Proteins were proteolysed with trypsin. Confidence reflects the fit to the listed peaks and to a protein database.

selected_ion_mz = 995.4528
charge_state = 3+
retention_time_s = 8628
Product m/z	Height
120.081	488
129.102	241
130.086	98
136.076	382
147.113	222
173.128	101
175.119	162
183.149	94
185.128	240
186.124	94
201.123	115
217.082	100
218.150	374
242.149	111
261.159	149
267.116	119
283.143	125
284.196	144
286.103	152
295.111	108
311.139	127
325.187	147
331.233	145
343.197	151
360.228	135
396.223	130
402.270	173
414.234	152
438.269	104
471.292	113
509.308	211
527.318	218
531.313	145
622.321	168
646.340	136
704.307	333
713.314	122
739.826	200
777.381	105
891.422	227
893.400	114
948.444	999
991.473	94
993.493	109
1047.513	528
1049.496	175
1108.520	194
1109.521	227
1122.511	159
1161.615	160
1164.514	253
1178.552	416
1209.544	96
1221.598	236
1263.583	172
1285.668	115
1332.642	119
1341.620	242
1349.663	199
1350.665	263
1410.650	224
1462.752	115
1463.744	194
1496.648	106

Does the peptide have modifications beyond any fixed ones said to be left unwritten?
Yes. On the peptide: oxidation on M10.

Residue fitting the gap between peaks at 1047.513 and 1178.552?
The gap is 131.039, which matches methionine (M), residue mass 131.040.

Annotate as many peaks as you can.
120.08	immonium F
129.10	y(1)-H2O
130.09	y(1)-NH3
136.08	immonium Y
147.11	y(1)
185.13	int AI
186.12	int GK
201.12	y(2)-NH3
217.08	int SE
218.15	y(2)
267.12	int YM-CO
283.14	int FY-CO
284.20	b(3)
295.11	int YM
311.14	int FY
331.23	y(3)
402.27	y(4)
531.31	y(5)
646.34	y(6)
704.31	b(13)-H2O 2+
713.31	b(13) 2+
739.83	b(14)-H2O 2+
777.38	y(7)
891.42	y(8)
948.44	y(9)
991.47	b(9)
1047.51	y(10)
1178.55	y(11)
1341.62	y(12)
1496.65	b(14)

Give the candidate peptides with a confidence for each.
GLIEGKYDDM(+15.99)SEAAFYMVGNMDEAIAK (secure, 99%)

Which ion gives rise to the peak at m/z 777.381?
The ion observed at m/z 777.381 is y(7). It represents the last 7 residues (MDEAIAK), charge 1+.

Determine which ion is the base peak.
Ion y(9) is the peak at m/z 948.444: the last 9 residues (GNMDEAIAK), charge 1+.

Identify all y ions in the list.
y1, y2, y3, y4, y5, y6, y7, y8, y9, y10, y11 and y12.